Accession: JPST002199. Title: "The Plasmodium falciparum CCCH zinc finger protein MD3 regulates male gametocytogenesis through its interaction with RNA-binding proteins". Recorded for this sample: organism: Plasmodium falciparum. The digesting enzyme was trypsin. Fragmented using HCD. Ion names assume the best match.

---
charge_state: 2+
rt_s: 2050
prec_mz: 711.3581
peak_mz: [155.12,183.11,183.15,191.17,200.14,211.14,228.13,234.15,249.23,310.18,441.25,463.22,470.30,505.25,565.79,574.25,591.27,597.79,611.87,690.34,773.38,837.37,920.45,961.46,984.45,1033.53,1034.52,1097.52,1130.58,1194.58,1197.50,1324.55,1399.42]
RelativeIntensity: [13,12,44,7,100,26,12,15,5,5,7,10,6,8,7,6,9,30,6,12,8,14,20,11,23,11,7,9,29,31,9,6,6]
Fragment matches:
183.15,internal IP-28
200.14,a2
211.14,internal IP
228.13,b2
234.15,y2
463.22,y4
565.79,y10-64(2+)
574.25,y5-17
591.27,y5
597.79,y10(2+)
690.34,y6
837.37,y7
920.45,y8-64
984.45,y8
1033.53,y9-64
1097.52,y9
1130.58,y10-64
1194.58,y10
Peptide call: NIPLFM[+15.9949]VQNDSK - high
Monoisotopic mass: 1420.7021 Da | Error: -0.3 ppm | Bonds covered: 8 of 11 | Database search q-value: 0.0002 | Observed mass: 1420.702 Da